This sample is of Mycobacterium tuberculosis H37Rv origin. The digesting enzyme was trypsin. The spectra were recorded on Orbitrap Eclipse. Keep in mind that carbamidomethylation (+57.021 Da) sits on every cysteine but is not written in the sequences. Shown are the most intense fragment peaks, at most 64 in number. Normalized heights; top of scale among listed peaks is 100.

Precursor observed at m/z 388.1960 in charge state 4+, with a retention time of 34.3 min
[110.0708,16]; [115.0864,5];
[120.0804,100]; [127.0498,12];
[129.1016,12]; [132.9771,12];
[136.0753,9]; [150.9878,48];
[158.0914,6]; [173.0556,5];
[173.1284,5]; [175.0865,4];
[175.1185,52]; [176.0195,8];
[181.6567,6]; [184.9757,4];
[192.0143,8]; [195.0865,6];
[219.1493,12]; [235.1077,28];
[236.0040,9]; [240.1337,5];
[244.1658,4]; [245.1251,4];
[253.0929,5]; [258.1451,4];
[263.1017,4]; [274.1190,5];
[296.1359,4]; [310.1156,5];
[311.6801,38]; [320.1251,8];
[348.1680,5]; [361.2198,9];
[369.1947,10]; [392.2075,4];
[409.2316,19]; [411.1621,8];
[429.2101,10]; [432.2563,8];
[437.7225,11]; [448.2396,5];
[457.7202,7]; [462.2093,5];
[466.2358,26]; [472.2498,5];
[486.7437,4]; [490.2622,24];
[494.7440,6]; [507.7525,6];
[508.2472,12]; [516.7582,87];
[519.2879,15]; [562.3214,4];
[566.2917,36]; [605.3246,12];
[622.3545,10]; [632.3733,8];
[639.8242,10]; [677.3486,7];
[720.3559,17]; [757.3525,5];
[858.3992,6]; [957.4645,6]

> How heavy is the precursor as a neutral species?
(m/z − 1.00728) × 4 = 1548.755 Da.

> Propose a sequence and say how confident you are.
VGDFVTGHDGRPHR 99%

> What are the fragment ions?
m/z 120.0804: imm F
m/z 516.7582: y9²⁺
m/z 175.1185: y1
m/z 311.6801: y5²⁺
m/z 566.2917: y10²⁺
m/z 235.1077: int. DF-CO
m/z 466.2358: y8²⁺
m/z 409.2316: y3
m/z 720.3559: y6-NH3
m/z 110.0708: imm H
m/z 129.1016: a2
m/z 605.3246: y5-NH3
m/z 508.2472: y9-NH3²⁺
m/z 437.7225: y7²⁺
m/z 622.3545: y5
m/z 429.2101: y7-NH3²⁺
m/z 639.8242: y11²⁺
m/z 369.1947: y6²⁺
m/z 411.1621: int. TGHD
m/z 320.1251: int. GDF
m/z 457.7202: y8-NH3²⁺
m/z 195.0865: int. GH
m/z 507.7525: y9-H2O²⁺
m/z 158.0914: y1-NH3
m/z 173.0556: int. GD
m/z 310.1156: int. GHD
m/z 253.0929: int. HD
m/z 448.2396: int. GRPH
m/z 240.1337: int. VTG-H2O
m/z 263.1017: int. DF
m/z 296.1359: int. TGH
m/z 392.2075: y3-NH3
m/z 258.1451: int. VTG
Probable second peptide in the scan: AALSAVSR, 2+, precursor 387.73. Ions: y3 361.2198, y4 432.2563, y5 519.2879, y6 632.3733